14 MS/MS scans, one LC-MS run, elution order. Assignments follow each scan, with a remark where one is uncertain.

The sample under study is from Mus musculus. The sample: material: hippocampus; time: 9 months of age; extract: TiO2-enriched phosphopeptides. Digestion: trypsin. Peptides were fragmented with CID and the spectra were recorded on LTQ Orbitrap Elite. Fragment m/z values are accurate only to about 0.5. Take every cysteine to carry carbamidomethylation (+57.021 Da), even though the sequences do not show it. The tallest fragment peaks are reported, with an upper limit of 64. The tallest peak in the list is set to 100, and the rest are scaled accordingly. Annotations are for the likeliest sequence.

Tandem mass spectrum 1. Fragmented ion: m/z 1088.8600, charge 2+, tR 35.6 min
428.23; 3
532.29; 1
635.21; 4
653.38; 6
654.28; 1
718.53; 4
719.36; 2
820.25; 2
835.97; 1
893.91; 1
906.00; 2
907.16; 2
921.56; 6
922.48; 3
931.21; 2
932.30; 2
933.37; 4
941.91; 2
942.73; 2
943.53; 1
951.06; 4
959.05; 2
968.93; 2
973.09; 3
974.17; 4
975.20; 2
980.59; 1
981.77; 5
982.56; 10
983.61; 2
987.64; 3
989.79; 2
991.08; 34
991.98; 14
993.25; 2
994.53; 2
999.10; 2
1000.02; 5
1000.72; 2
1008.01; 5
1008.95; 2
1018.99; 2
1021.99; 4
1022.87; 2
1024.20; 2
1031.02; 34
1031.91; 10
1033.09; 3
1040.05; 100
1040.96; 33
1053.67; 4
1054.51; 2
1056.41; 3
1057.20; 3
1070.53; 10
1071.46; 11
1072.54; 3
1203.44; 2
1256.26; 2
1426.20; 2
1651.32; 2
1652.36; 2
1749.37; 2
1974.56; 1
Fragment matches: 907.16 -> y8-NH3; 973.09 -> b6-H2O; 991.08 -> b6; 991.98 -> b6 M+1
Leading candidate: FY[+79.9663]DEIY[+79.9663]FDSDSEDEDK (weak) / FYDEIY[+79.9663]FDS[+79.9663]DSEDEDK (very weak) / FYDEIYFDS[+79.9663]DS[+79.9663]EDEDK (very weak) / FY[+79.9663]DEIYFDS[+79.9663]DSEDEDK (very weak)

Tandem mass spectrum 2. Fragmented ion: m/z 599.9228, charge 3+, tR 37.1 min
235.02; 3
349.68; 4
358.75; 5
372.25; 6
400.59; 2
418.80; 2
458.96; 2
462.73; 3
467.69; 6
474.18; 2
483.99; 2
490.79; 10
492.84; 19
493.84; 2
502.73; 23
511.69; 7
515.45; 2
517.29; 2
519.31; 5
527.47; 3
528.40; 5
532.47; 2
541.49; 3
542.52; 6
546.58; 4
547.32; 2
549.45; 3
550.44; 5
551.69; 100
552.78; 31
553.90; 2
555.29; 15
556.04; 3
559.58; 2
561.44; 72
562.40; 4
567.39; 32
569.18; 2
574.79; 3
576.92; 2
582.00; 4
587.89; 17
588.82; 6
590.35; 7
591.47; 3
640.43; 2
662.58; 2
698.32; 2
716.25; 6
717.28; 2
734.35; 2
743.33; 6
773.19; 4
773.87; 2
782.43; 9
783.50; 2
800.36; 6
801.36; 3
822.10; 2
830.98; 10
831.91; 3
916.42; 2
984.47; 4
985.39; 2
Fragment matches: 235.02 -> b2; 358.75 -> b7-H3PO4(2+); 474.18 -> y4; 490.79 -> b9-H2O(2+); 492.84 -> y10(2+); 567.39 -> precursor-H3PO4(3+); 716.25 -> b7-H3PO4; 717.28 -> b7-H3PO4 M+1; 743.33 -> y7; 782.43 -> y15(2+); 800.36 -> y8; 801.36 -> y8 M+1; 830.98 -> y16(2+); 984.47 -> y10; 985.39 -> y10 M+1
Leading candidate: HPSHSTS[+79.9663]PSGPGDEVAR (weak) / HPSHS[+79.9663]TSPSGPGDEVAR (very weak) / HPS[+79.9663]HSTSPSGPGDEVAR (very weak) / HPSHST[+79.9663]SPSGPGDEVAR (very weak)
Taxon: Mus musculus

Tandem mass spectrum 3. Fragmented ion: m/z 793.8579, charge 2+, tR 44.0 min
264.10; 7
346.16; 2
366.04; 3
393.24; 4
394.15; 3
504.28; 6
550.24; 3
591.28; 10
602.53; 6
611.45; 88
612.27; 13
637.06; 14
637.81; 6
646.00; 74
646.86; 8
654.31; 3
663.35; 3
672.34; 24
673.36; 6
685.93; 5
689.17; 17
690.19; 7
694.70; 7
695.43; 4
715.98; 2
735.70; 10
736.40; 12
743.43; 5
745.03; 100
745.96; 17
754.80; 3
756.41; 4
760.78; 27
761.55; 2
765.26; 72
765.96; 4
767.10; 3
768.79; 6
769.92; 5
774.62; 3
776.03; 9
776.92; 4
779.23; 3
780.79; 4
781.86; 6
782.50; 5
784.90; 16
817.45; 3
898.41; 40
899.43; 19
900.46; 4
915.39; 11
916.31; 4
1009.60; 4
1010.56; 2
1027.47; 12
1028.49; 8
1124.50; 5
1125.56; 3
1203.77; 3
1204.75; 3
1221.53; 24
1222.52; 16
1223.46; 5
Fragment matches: 346.16 -> y3; 366.04 -> b3; 504.28 -> y5; 591.28 -> b6-H3PO4; 611.45 -> y12(2+); 646.00 -> y13-H3PO4(2+); 654.31 -> y7-H2O; 672.34 -> y7; 673.36 -> y7 M+1; 689.17 -> b6; 690.19 -> b6 M+1; 743.43 -> y14(2+); 745.03 -> precursor-H3PO4(2+); 784.90 -> precursor-H2O(2+); 817.45 -> b8-H3PO4; 898.41 -> y9; 899.43 -> y9 M+1; 915.39 -> b8; 916.31 -> b8 M+1; 1027.47 -> y10; 1028.49 -> y10 M+1; 1124.50 -> y11; 1125.56 -> y11 M+1; 1221.53 -> y12; 1222.52 -> y12 M+1
Leading candidate: TPS[+79.9663]PPEPEPAGTAQK (very strong)
Formula: C65H104N17O27P
Taxon: Mus musculus

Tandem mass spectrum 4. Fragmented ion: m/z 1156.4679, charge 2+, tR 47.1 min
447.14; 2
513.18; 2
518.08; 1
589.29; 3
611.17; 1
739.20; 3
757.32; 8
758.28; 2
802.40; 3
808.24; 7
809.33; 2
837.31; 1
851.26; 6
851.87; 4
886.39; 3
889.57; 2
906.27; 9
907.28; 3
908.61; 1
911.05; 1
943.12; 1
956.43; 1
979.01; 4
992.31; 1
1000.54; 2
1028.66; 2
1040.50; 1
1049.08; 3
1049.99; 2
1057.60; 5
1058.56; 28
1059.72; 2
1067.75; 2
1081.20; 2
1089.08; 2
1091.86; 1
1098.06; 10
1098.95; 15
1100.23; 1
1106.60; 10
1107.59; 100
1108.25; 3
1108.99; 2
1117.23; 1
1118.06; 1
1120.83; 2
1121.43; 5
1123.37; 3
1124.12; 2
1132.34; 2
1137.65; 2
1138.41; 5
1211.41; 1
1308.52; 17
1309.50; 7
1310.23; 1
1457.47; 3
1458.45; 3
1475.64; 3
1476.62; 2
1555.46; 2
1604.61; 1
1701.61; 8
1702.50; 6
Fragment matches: 447.14 -> y4; 513.18 -> b6-H3PO4; 589.29 -> y6; 739.20 -> b8-H3PO4; 757.32 -> y8; 758.28 -> y8 M+1; 802.40 -> y17-H3PO4(2+); 851.26 -> y17(2+); 886.39 -> y9; 906.27 -> b9-H3PO4; 907.28 -> b9-H3PO4 M+1; 979.01 -> y20-H3PO4(2+); 1057.60 -> y11; 1107.59 -> precursor-H3PO4(2+); 1308.52 -> y14; 1309.50 -> y14 M+1; 1457.47 -> b15-H3PO4; 1458.45 -> y15-NH3; 1475.64 -> y15; 1476.62 -> y15 M+1; 1555.46 -> b15; 1701.61 -> y17; 1702.50 -> y17 M+1
Leading candidate: ASVAS[+79.9663]DPES[+79.9663]PPGGNEPAAASGQR (strong) / AS[+79.9663]VASDPES[+79.9663]PPGGNEPAAASGQR (very weak)
Formula: C87H140N28O42P2
Taxon: Mus musculus

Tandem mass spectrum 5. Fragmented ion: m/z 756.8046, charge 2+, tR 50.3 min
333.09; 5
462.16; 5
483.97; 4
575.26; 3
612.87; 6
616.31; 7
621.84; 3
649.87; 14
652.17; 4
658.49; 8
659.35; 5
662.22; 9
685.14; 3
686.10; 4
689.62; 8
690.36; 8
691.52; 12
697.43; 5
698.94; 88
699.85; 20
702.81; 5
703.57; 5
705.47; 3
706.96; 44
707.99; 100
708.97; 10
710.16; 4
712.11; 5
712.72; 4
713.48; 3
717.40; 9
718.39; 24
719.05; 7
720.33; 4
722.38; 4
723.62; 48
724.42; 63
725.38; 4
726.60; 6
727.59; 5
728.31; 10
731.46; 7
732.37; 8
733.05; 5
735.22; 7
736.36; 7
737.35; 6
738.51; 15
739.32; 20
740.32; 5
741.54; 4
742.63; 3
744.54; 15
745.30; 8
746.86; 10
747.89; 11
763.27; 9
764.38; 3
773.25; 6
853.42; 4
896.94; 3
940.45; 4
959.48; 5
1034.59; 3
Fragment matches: 333.09 -> y3; 462.16 -> y4; 575.26 -> y5; 652.17 -> b7-H3PO4; 662.22 -> y6; 707.99 -> precursor-H3PO4(2+); 747.89 -> precursor-H2O(2+); 763.27 -> y7; 764.38 -> y7 M+1
Leading candidate: TAS[+79.9663]GSS[+79.9663]VTSLEGTR (weak) / TASGS[+79.9663]S[+79.9663]VTSLEGTR (very weak) / T[+79.9663]ASGSS[+79.9663]VTSLEGTR (very weak) / TAS[+79.9663]GS[+79.9663]SVTSLEGTR (very weak)
Taxon: Mus musculus

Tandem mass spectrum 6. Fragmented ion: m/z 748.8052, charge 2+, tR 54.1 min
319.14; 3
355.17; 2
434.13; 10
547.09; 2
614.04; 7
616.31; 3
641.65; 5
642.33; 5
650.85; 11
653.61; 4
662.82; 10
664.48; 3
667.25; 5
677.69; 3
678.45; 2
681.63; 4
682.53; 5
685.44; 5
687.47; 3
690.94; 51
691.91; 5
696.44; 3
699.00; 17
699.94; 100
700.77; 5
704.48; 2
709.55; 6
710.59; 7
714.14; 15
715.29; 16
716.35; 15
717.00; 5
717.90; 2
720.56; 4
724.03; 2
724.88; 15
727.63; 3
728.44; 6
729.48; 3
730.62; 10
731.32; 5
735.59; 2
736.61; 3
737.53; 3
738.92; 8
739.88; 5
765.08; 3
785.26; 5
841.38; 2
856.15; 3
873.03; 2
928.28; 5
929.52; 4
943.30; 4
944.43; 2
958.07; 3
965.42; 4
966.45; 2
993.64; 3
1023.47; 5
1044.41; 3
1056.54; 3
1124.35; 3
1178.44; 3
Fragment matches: 319.14 -> y3; 355.17 -> b4-H3PO4; 434.13 -> y4; 547.09 -> y5; 616.31 -> y6-H3PO4; 662.82 -> y12(2+); 685.44 -> b8-H3PO4; 699.94 -> precursor-H3PO4(2+); 714.14 -> y6; 785.26 -> y7; 943.30 -> y9; 944.43 -> y9 M+1; 965.42 -> b10-H3PO4; 966.45 -> b10-H3PO4 M+1; 1044.41 -> y10; 1178.44 -> b11
Leading candidate: TAS[+79.9663]LTSAAS[+79.9663]IDGSR (weak) / TASLTS[+79.9663]AAS[+79.9663]IDGSR (very weak) / T[+79.9663]ASLTSAAS[+79.9663]IDGSR (very weak) / TASLT[+79.9663]SAAS[+79.9663]IDGSR (very weak)
Taxon: Mus musculus

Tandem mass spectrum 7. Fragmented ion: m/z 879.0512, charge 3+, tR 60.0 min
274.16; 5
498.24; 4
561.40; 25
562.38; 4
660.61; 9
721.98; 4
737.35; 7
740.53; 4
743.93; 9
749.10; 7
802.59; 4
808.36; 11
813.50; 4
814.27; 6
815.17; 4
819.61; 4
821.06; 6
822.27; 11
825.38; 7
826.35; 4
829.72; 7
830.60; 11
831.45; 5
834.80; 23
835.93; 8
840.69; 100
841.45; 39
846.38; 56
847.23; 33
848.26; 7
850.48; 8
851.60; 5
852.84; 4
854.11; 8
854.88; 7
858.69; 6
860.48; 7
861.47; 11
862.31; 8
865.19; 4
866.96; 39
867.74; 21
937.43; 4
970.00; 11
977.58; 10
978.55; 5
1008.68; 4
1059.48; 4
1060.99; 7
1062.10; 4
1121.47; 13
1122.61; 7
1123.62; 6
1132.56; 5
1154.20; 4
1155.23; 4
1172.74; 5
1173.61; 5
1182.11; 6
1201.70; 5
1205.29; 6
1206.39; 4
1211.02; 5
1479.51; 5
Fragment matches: 274.16 -> y2; 498.24 -> b5-NH3; 561.40 -> y10(2+); 660.61 -> y12(2+); 737.35 -> y6; 743.93 -> y13(2+); 830.60 -> y22-H2O(3+); 840.69 -> b15-H2O(2+); 846.38 -> precursor-H3PO4(3+); 937.43 -> y8; 977.58 -> y17(2+); 1060.99 -> y18(2+); 1121.47 -> y10; 1122.61 -> y10 M+1; 1154.20 -> y20(2+); 1182.11 -> b22-H3PO4(2+); 1205.29 -> y22-H3PO4(2+)
Leading candidate: QSLGES[+79.9663]PRTLS[+79.9663]PTPSAEGYQDVR (moderate) / QSLGES[+79.9663]PRTLSPT[+79.9663]PSAEGYQDVR (very weak)
Taxon: Mus musculus

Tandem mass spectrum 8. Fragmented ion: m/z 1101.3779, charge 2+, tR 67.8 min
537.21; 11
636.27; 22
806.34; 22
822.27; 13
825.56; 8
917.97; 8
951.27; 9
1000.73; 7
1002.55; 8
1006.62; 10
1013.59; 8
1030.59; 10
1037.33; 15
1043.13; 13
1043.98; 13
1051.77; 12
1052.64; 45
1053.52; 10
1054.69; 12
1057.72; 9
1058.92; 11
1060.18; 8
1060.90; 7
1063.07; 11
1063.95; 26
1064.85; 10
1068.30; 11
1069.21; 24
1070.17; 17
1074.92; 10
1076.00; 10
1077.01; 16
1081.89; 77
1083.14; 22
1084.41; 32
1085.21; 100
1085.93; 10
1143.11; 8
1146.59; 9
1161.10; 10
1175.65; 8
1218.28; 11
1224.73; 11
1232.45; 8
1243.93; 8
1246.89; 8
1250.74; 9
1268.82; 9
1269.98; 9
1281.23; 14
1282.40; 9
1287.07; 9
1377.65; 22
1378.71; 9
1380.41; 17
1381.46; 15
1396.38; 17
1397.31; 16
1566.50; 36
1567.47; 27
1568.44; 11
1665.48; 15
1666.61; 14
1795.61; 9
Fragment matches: 537.21 -> b4; 636.27 -> b5; 806.34 -> b7; 822.27 -> y7; 951.27 -> y8; 1052.64 -> precursor-H3PO4(2+); 1281.23 -> y10; 1380.41 -> b11; 1381.46 -> b11 M+1; 1396.38 -> y11; 1397.31 -> y11 M+1; 1566.50 -> y13; 1567.47 -> y13 M+1; 1665.48 -> y14; 1666.61 -> y14 M+1
Leading candidate: DYEEVGIDS[+79.9663]YEDEDEGEE (strong) / DYEEVGIDSY[+79.9663]EDEDEGEE (very weak)
Formula: C87H121N18O47P
Taxon: Mus musculus

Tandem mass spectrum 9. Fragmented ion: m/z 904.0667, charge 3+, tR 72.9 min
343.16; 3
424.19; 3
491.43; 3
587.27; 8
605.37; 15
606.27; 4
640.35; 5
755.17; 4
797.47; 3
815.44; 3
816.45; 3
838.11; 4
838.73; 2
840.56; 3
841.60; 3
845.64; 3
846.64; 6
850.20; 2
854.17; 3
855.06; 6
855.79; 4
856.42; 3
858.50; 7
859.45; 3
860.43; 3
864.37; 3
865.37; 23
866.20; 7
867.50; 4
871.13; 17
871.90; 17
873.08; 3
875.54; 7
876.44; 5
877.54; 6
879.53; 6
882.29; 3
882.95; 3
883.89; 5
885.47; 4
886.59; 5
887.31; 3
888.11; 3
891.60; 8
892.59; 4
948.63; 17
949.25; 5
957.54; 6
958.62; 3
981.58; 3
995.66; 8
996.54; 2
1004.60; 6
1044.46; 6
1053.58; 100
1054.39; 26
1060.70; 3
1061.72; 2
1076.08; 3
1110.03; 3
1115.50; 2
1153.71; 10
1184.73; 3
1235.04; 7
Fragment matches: 343.16 -> y3; 587.27 -> b6-H2O; 605.37 -> b6; 606.27 -> b6 M+1; 640.35 -> y6; 797.47 -> b8-H2O; 815.44 -> b8; 840.56 -> y17(2+); 865.37 -> b18(2+) or b19-H3PO4(2+); 871.90 -> precursor-H3PO4(3+); 948.63 -> y19(2+); 981.58 -> y9; 1053.58 -> y21(2+); 1110.03 -> y22(2+); 1153.71 -> y23(2+); 1235.04 -> y24(2+)
Leading candidate: GAIYSIPISEDGGGGS[+79.9663]STPEDPAEAPR (very weak) / GAIYSIPISEDGGGGSS[+79.9663]TPEDPAEAPR (very weak) / GAIYSIPISEDGGGGSST[+79.9663]PEDPAEAPR (very weak)
Taxon: Mus musculus

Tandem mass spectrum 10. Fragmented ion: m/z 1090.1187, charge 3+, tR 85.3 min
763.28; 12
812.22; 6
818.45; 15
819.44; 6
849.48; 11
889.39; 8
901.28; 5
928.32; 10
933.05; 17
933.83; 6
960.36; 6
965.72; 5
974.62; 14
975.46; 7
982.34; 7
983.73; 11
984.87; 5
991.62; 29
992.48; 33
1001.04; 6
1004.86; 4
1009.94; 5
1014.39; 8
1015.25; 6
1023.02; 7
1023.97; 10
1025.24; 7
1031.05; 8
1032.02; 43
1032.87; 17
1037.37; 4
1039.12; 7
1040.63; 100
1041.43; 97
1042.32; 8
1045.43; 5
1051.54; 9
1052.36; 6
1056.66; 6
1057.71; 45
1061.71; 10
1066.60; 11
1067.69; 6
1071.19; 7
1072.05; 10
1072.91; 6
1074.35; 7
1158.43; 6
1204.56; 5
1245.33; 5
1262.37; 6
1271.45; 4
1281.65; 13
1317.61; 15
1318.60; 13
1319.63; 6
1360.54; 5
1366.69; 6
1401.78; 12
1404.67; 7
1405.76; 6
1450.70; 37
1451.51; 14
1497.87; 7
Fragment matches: 849.48 -> y15(2+); 933.05 -> y16(2+); 991.62 -> b19(2+); 1014.39 -> y17(2+); 1039.12 -> y18-H3PO4(2+); 1057.71 -> precursor-H3PO4(3+); 1066.60 -> a12; 1071.19 -> b22-H3PO4(2+); 1158.43 -> y10; 1281.65 -> y22(2+); 1317.61 -> y24-H3PO4(2+); 1366.69 -> y24(2+); 1401.78 -> y26-H3PO4(2+) or y25(2+); 1404.67 -> b14; 1405.76 -> b14 M+1; 1450.70 -> y26(2+)
Leading candidate: AALIPAGLSDGQFYS[+79.9663]PPESEAGS[+79.9663]EEEAEEK (moderate)

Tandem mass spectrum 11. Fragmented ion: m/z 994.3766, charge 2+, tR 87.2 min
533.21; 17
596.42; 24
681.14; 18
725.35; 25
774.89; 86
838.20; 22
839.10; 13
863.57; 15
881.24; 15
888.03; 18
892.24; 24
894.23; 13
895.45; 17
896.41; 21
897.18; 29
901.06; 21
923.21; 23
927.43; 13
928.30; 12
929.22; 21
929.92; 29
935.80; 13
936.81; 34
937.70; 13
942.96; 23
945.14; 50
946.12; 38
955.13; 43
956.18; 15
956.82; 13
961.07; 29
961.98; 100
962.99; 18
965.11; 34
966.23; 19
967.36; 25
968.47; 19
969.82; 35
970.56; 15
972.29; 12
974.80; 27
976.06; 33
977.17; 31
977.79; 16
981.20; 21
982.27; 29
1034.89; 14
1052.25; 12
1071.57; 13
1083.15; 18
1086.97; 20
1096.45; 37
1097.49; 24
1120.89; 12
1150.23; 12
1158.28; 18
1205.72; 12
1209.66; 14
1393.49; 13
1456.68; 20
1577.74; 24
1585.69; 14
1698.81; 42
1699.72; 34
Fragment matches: 596.42 -> y5; 681.14 -> b6-H3PO4; 725.35 -> y6; 838.20 -> y7; 839.10 -> y7 M+1; 892.24 -> b7; 923.21 -> b8-H3PO4; 967.36 -> y8; 968.47 -> y8 M+1; 1052.25 -> b9-H3PO4; 1096.45 -> y9; 1097.49 -> y9 M+1; 1150.23 -> b9; 1209.66 -> y10
Leading candidate: [+42.0106]-GS[+79.9663]TDT[+79.9663]DIEELENATYK (weak) / [+42.0106]-GS[+79.9663]T[+79.9663]DTDIEELENATYK (very weak) / [+42.0106]-GST[+79.9663]DT[+79.9663]DIEELENATYK (very weak)
Taxon: Mus musculus

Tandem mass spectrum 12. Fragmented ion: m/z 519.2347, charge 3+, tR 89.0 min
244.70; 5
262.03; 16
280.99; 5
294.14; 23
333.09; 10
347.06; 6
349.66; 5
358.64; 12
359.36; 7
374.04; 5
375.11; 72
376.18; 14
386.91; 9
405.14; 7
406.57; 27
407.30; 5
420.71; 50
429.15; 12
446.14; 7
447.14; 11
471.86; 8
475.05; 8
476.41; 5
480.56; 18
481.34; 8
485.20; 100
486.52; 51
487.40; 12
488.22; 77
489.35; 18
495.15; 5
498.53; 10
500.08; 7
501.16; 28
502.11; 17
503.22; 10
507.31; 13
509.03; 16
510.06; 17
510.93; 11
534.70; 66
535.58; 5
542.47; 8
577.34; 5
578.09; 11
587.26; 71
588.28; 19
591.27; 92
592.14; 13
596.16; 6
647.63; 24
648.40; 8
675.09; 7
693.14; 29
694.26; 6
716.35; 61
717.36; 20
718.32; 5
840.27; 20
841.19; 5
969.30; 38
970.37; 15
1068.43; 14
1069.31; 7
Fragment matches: 244.70 -> y4(2+); 262.03 -> y2; 294.14 -> y5(2+); 347.06 -> b6(2+); 349.66 -> y6-H2O(2+); 358.64 -> y6(2+); 375.11 -> y3; 376.18 -> y3 M+1; 420.71 -> b7(2+); 471.86 -> y8-H2O(2+); 480.56 -> y8(2+); 485.20 -> b8(2+); 486.52 -> precursor-H3PO4(3+); 488.22 -> y4; 489.35 -> y4 M+1; 509.03 -> b4; 534.70 -> b9(2+); 542.47 -> b10-H3PO4(2+); 578.09 -> b5-H2O; 587.26 -> y5; 588.28 -> y5 M+1; 591.27 -> b10(2+); 596.16 -> b5; 647.63 -> b11(2+); 675.09 -> b6-H2O; 693.14 -> b6; 694.26 -> b6 M+1; 716.35 -> y6; 717.36 -> y6 M+1; 840.27 -> b7; 841.19 -> b7 M+1; 969.30 -> b8; 1068.43 -> b9; 1069.31 -> b9 M+1
Leading candidate: DS[+79.9663]PESPFEVIIDK (strong) / DSPES[+79.9663]PFEVIIDK (very weak)
Formula: C66H103N14O27P
Taxon: Mus musculus

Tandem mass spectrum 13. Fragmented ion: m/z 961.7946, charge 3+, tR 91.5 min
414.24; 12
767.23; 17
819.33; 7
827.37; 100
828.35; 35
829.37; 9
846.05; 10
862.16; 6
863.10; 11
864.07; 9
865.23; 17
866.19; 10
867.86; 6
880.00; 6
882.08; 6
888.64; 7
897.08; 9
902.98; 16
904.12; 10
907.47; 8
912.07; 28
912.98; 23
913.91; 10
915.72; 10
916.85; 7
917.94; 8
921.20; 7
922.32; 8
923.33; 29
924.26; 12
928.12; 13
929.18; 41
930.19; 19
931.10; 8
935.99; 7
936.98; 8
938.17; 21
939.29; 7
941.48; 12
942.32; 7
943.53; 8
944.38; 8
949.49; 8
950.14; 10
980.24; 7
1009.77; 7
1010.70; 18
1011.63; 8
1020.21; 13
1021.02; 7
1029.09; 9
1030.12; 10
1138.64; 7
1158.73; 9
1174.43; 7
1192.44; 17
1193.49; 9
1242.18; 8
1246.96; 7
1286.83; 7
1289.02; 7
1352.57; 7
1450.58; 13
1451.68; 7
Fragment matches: 414.24 -> y9(2+); 767.23 -> b8-H3PO4 or y15(2+); 827.37 -> y9; 828.35 -> y9 M+1; 846.05 -> y17(2+); 865.23 -> b8; 866.19 -> b8 M+1; 912.07 -> b17-H2O(2+); 915.72 -> b18-H3PO4(2+); 929.18 -> precursor-H3PO4(3+); 980.24 -> b19-H3PO4(2+); 1029.09 -> b19(2+); 1158.73 -> y23(2+); 1242.18 -> y24(2+); 1352.57 -> b14-H3PO4; 1450.58 -> b14; 1451.68 -> b14 M+1
Leading candidate: TEAVS[+79.9663]PTVSQLSAVFENSEPPGALTSGK (moderate) / T[+79.9663]EAVSPTVSQLSAVFENSEPPGALTSGK (very weak)
Taxon: Mus musculus

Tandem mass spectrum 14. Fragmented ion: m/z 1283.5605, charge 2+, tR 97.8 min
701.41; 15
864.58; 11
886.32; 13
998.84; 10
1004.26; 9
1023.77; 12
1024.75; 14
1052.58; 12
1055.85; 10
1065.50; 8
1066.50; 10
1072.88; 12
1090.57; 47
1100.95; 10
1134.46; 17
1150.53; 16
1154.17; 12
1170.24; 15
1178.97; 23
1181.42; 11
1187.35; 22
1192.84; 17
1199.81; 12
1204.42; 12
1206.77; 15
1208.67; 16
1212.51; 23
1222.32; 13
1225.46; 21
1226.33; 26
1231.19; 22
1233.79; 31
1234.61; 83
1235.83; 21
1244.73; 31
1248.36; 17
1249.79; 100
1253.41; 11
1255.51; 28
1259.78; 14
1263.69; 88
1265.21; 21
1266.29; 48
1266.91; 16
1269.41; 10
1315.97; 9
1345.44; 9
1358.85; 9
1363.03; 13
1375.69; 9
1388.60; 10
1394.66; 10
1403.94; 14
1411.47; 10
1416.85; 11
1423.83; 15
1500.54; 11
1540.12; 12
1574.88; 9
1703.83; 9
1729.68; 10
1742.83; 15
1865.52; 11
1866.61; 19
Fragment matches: 701.41 -> y6; 864.58 -> y7; 1066.50 -> b9; 1181.42 -> b10; 1234.61 -> precursor-H3PO4(2+); 1500.54 -> y12; 1742.83 -> y14; 1865.52 -> b15
Leading candidate: [+42.0106]-AT[+79.9663]ALSEEELDNEDYYSLLNVR (weak) / [+42.0106]-ATALS[+79.9663]EEELDNEDYYSLLNVR (weak)
Taxon: Mus musculus